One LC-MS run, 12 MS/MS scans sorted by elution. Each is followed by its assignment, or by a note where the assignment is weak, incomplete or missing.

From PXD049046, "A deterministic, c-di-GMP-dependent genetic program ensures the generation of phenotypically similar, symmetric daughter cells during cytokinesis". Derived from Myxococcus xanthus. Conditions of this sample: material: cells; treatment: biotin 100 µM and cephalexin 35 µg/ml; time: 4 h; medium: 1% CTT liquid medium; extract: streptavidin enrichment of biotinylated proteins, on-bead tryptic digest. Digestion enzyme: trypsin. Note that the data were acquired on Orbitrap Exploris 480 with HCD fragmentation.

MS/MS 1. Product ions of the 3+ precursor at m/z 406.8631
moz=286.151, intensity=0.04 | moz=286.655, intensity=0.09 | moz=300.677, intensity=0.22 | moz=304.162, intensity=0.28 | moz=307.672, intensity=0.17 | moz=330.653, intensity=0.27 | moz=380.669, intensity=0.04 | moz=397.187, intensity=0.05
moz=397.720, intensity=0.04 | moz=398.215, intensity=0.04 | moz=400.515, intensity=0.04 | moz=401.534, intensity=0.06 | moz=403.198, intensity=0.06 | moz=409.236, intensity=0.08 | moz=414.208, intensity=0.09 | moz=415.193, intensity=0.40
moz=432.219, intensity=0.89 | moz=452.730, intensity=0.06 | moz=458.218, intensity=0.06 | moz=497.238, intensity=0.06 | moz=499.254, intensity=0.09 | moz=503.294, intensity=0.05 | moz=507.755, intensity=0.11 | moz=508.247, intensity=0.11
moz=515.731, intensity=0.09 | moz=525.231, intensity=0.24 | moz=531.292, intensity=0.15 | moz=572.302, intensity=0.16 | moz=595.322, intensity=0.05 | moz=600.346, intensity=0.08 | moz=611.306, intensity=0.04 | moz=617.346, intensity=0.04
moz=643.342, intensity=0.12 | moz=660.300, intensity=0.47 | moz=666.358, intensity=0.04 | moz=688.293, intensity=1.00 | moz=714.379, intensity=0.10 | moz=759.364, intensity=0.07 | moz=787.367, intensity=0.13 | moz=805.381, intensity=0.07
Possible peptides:
1. WVGESEENLR	60%
2. anything else	40%
Assigned peaks: b2 = 286.15, y8-H2O^2 = 458.22, y9-H2O^2 = 507.76, y9-NH3^2 = 508.25, y4 = 531.29, a6 = 660.30, b6 = 688.29

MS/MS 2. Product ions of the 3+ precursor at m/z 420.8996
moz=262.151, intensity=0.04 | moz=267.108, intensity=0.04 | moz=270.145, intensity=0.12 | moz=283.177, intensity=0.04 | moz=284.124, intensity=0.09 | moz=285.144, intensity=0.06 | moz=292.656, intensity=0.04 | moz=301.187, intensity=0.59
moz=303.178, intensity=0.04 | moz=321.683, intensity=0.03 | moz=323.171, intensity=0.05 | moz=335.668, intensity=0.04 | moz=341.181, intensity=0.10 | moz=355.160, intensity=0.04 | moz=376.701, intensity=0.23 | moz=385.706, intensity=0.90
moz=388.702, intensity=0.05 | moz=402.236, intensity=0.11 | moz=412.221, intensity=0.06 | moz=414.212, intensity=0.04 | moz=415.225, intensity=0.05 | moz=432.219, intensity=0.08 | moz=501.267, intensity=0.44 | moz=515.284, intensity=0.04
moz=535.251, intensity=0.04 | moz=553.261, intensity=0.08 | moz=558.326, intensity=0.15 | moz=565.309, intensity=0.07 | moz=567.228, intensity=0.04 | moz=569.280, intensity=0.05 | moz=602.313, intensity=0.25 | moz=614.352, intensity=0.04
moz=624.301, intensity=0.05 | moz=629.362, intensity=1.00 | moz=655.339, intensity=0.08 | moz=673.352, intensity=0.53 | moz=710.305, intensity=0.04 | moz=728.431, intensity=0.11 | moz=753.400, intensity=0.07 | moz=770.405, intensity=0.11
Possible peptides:
1. KEHIAIHEAGR	90%
Mass error: +2.8 ppm
Share of listed intensity explained: 7%
Order taken from the database: K1-I4, A5-I6, G10-R11
Assigned peaks: y5^2 = 285.14, y3 = 303.18, y4-H2O = 414.21, parent-NH3^3 = 415.23, y4 = 432.22, b9^2 = 515.28, y5 = 569.28, y7 = 753.40
Looks chimeric with: LVAGVTPGK, 2+, precursor 421.26. Ions: y3 = 301.19, y4 = 402.24, y6 = 558.33, y7 = 629.36, y8 = 728.43

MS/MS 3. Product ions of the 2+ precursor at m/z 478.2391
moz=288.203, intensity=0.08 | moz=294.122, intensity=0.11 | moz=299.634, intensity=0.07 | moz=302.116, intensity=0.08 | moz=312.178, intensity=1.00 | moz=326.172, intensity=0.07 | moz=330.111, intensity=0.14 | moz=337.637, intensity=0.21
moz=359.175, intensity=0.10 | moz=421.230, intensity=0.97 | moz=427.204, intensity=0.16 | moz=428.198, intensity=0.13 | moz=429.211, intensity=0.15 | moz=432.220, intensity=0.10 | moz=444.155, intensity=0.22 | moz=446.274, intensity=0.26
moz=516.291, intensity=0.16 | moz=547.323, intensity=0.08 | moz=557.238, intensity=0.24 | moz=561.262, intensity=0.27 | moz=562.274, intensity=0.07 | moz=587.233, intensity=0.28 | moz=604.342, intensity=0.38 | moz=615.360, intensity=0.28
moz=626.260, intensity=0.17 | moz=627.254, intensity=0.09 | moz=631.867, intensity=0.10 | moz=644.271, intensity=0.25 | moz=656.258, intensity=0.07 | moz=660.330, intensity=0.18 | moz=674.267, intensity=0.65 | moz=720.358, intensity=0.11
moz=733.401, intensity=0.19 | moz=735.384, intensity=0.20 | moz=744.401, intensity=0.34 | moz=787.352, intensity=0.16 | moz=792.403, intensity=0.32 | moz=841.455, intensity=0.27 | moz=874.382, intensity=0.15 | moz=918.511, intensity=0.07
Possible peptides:
1. YGMGTAISR	90%
Mass error: +4.5 ppm
Share of listed intensity explained: 14%
Order taken from the database: A6-R9
Assigned peaks: y4 = 446.27, y5 = 547.32, y6 = 604.34, y7 = 735.38, y8 = 792.40

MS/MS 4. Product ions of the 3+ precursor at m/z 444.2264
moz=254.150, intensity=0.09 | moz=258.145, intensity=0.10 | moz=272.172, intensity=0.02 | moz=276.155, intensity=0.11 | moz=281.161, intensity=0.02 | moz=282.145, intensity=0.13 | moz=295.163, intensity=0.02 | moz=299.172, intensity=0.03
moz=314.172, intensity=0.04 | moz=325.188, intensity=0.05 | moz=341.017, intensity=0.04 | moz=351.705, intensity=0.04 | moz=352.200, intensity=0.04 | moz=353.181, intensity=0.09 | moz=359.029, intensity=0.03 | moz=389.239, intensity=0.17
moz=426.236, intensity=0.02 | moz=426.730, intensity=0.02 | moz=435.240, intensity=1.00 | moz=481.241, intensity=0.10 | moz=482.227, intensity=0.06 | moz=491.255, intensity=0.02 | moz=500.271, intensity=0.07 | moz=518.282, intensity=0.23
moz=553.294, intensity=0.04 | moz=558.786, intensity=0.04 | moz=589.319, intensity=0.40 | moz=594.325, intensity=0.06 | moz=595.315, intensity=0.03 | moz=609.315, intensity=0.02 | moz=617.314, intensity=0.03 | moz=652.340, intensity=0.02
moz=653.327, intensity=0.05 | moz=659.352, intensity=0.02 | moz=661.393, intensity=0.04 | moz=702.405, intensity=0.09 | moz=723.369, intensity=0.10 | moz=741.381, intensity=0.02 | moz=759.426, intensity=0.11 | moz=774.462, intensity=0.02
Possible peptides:
1. AYGHHITVNYR	60%
2. anything else	40%
Assigned peaks: y4^2 = 276.16, y5 = 652.34
Looks chimeric with: QGLAELEK, 2+, precursor 444.24. Ions: b3 = 299.17, y3 = 389.24, y4 = 518.28, y5 = 589.32, y6 = 702.41, b7 = 741.38, y7 = 759.43

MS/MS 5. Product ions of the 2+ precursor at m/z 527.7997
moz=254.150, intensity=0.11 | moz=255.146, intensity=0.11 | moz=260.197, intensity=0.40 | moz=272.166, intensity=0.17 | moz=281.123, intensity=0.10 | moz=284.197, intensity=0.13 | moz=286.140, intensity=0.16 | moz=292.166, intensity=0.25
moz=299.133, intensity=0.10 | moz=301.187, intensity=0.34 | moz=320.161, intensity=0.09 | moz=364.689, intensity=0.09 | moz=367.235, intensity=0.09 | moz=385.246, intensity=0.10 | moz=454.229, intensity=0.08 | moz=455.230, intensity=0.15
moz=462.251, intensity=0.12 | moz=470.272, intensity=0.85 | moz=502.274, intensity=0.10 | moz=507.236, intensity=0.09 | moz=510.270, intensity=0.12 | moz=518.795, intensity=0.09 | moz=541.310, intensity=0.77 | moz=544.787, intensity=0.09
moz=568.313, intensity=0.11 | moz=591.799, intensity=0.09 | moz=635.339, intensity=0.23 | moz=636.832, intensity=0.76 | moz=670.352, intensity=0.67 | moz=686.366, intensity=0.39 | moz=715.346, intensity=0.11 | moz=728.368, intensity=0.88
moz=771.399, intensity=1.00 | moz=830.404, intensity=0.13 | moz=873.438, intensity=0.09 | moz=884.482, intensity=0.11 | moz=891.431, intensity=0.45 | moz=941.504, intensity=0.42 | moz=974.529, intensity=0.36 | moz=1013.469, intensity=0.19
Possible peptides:
1. LGLTEAPTPR	99%
Mass error: +2.8 ppm
Share of listed intensity explained: 42%
Order taken from the database: P7-R10
Assigned peaks: y2-NH3 = 255.15, b3 = 284.20, b4-H2O = 367.24, b4 = 385.25, y9-H2O^2 = 462.25, y4 = 470.27, parent-H2O^2 = 518.80, y5 = 541.31, y6 = 670.35, y7 = 771.40, y8 = 884.48, y9 = 941.50
Looks chimeric with: GDIIYKYPENNVR, 3+, precursor 527.60. Ions: b3 = 286.14, y4 = 502.27, y6 = 728.37, y7 = 891.43

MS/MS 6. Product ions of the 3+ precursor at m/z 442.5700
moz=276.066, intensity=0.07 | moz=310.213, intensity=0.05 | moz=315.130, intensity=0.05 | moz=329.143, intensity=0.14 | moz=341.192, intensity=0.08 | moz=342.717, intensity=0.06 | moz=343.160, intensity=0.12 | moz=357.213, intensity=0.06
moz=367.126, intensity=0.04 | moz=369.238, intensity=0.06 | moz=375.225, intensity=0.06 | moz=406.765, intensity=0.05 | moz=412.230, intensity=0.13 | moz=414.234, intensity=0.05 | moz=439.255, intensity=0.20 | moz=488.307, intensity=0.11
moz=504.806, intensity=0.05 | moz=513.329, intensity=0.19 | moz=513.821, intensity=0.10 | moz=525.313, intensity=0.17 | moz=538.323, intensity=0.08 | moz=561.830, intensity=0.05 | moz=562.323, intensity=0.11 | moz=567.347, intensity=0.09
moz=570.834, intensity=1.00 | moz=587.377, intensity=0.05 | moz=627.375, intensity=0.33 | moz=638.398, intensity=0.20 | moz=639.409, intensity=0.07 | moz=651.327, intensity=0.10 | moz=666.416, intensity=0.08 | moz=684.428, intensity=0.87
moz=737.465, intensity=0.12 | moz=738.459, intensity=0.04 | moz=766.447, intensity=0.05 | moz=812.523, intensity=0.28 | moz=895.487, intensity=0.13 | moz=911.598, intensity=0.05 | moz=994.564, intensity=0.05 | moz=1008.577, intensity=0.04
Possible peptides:
1. EADC[Carbamidomethyl]IVLIAHGK	90%
Mass error: +5.5 ppm
Share of listed intensity explained: 14%
Order taken from the database: E1-I5, H10-K12
Assigned peaks: y3 = 341.19, y7^2 = 369.24, y4 = 412.23, y5 = 525.31, y6 = 638.40, y7 = 737.47
Looks chimeric with: ALDNVKPVLEVK, 3+, precursor 442.27. Ions: y3 = 375.23, y4 = 488.31, y5 = 587.38, y6 = 684.43, y7 = 812.52

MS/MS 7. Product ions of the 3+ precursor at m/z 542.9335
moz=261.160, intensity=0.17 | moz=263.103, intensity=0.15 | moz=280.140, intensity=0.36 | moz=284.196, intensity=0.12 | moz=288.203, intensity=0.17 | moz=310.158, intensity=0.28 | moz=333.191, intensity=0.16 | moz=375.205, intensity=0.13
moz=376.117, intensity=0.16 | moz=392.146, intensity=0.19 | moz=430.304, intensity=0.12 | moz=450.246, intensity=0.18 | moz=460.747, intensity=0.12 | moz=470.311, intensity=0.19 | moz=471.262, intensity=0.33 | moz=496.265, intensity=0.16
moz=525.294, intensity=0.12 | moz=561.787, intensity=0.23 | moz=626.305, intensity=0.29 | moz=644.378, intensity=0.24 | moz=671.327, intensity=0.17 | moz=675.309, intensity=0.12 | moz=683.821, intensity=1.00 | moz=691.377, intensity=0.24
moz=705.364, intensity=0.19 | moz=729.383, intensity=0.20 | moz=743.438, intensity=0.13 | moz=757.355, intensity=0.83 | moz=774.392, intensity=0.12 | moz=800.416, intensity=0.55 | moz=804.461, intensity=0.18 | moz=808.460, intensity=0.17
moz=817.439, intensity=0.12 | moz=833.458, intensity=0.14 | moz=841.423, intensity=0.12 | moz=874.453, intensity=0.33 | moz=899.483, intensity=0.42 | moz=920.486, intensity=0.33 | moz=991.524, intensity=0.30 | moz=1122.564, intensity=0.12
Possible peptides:
1. LFDEMASKC[Carbamidomethyl]DALVK	99%
Mass error: -0.4 ppm
Share of listed intensity explained: 49%
Order taken from the database: C9-D10, A11-K14
Assigned peaks: b2 = 261.16, internal-FD = 263.10, internal-ALV = 284.20, internal-DEM = 376.12, internal-FDE = 392.15, y4 = 430.30, y8^2 = 460.75, y9^2 = 496.27, y10^2 = 561.79, y11^2 = 626.31, y12-NH3^2 = 675.31, y12^2 = 683.82, y6 = 705.36, y13^2 = 757.36, y7 = 833.46, y8 = 920.49, y9 = 991.52, y10 = 1122.56

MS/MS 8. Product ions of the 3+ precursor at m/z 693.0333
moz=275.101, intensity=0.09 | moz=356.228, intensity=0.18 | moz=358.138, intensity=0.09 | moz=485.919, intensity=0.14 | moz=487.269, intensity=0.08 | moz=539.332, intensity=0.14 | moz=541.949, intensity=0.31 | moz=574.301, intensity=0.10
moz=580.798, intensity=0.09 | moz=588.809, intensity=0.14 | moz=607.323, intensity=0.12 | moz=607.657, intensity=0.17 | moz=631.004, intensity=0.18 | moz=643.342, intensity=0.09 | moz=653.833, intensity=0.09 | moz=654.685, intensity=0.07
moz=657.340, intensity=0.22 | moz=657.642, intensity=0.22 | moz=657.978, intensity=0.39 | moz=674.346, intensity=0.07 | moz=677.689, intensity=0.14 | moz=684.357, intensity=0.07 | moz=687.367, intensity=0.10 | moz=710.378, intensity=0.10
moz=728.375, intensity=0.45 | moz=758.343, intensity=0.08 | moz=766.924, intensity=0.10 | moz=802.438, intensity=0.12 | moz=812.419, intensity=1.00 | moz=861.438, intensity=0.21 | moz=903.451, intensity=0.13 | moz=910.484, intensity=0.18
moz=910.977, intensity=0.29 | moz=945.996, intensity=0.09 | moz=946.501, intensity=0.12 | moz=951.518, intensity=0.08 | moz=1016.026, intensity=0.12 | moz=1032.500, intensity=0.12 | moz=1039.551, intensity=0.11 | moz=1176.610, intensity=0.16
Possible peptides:
1. AGKVTELFAKEGTAVENNAK	90%
Mass error: -3.4 ppm
Share of listed intensity explained: 16%
Order taken from the database: A1-K3, T5-A9, G12-A14, V15-K20
Assigned peaks: b4 = 356.23, y11^2 = 580.80, y6 = 674.35, y16^2 = 861.44, y9 = 903.45, y17^2 = 910.98, y10 = 1032.50

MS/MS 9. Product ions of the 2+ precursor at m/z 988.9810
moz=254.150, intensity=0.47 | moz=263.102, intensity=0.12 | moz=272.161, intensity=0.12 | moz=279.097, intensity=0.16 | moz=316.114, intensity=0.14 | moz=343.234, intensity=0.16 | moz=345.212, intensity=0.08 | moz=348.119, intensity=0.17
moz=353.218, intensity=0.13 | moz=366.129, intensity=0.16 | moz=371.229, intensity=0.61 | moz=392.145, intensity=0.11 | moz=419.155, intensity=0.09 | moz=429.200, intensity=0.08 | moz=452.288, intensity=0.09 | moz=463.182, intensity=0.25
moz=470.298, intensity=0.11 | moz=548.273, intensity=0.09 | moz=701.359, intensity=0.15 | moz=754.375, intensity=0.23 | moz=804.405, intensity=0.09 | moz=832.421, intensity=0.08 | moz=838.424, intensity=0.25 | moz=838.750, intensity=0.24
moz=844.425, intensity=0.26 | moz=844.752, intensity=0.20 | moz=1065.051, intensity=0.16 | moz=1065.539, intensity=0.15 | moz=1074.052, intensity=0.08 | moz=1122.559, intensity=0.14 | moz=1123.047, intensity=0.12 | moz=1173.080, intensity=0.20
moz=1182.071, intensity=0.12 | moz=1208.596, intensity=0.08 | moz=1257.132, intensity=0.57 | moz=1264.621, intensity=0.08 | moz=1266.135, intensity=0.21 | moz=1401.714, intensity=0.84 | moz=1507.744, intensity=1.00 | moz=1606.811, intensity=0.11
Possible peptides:
1. FDEALPTGAASLDVAWTGR	90%
Mass error: -8.3 ppm
Share of listed intensity explained: 18%
Order taken from the database: F1-D2, P6-L12, D13-R19
Assigned peaks: b2 = 263.10, b3 = 392.15, b4 = 463.18, y14^2 = 701.36, y7 = 804.41, y14 = 1401.71
Looks chimeric with: ATVVVPEGEASIQGFFPTK, 2+, precursor 989.03. Ions: b3 = 272.16, y3 = 345.21, b4 = 371.23, b5 = 470.30, y14 = 1507.74, y15 = 1606.81

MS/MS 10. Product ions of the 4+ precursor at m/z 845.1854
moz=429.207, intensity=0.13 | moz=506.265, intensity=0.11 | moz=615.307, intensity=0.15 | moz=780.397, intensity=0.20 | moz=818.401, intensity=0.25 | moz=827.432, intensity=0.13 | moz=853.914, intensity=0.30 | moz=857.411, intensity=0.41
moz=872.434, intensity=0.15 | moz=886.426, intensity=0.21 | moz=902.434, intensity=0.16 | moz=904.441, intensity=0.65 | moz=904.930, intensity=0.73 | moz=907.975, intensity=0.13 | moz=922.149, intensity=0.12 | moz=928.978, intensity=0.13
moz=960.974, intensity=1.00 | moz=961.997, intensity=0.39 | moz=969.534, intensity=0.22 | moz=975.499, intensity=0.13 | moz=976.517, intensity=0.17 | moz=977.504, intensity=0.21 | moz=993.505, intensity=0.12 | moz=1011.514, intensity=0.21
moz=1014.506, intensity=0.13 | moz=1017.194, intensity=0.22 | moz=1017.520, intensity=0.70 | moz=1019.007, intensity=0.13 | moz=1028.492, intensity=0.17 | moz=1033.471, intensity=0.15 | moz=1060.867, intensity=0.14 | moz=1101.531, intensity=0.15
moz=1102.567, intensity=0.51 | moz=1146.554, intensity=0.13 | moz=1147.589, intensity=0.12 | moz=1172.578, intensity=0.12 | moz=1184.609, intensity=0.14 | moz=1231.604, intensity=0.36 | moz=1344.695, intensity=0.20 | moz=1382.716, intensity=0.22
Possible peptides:
1. VVMPSTPLDAYGLLITAC[Carbamidomethyl]QEKNPVM[Oxidation]FLEPK	90%
Mass error: +0.1 ppm
Share of listed intensity explained: 51%
Order taken from the database: V1-T6, P7-A10, C18-N22, P23-V24, M25-K30
Assigned peaks: b6 = 615.31, y6 = 780.40, y13^2 = 818.40, y14^2 = 853.91, y15-CH4SO^2 = 872.43, y15^2 = 904.44, y16-CH4SO^2 = 928.98, y16^2 = 960.97, y8 = 976.52, b10-H2O = 993.51, b10 = 1011.51, y17^2 = 1017.52, y19^2 = 1102.57, b12 = 1231.60, b13 = 1344.70

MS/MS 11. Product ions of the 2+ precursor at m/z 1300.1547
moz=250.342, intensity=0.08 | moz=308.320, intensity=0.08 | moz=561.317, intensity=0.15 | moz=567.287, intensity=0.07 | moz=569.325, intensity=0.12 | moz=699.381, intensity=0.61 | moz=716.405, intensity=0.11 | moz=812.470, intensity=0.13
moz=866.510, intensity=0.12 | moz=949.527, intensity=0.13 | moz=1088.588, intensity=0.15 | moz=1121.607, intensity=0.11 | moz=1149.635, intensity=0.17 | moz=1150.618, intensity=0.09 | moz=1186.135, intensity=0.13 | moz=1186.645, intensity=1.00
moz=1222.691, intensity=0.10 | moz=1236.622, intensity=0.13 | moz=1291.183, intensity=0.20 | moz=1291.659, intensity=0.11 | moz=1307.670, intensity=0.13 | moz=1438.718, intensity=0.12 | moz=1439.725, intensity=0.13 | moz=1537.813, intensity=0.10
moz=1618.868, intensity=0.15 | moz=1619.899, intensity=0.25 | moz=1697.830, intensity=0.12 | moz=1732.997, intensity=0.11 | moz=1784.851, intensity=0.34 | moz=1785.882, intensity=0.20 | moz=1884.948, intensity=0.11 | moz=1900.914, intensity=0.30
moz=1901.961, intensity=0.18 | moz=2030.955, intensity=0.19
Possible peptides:
1. ALAELAFVSC[Carbamidomethyl]VMADTAHLPAEQVR	90%
Mass error: +0.5 ppm
Share of listed intensity explained: 45%
Order taken from the database: A1-A6, C10-V11, T15-A16, P19-R24
Assigned peaks: b6 = 569.33, y6 = 699.38, b7 = 716.41, y7 = 812.47, y8 = 949.53, y10 = 1121.61, y11 = 1236.62, parent-NH3^2 = 1291.66, y12 = 1307.67, y13 = 1438.72, y13+i = 1439.73, y15 = 1697.83, y16 = 1784.85, b18 = 1900.91, y18 = 2030.96

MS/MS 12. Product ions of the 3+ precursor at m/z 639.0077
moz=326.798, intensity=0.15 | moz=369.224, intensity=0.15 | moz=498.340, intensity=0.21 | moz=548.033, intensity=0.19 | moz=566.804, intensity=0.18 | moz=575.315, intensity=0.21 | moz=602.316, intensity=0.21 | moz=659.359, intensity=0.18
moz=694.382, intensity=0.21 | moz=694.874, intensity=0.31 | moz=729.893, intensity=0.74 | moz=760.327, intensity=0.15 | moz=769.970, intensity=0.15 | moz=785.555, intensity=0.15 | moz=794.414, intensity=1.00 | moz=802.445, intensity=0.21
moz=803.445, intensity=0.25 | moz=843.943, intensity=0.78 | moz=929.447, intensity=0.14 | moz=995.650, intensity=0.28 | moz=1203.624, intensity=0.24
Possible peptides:
1. DLVEAAIALVREEETEK	90%
Mass error: +3.5 ppm
Share of listed intensity explained: 55%
Order taken from the database: D1-L2, A6-I7, L9-K17
Assigned peaks: y9^2 = 566.80, y10^2 = 602.32, y12^2 = 694.38, y13^2 = 729.89, y14^2 = 794.41, y15^2 = 843.94, y10 = 1203.62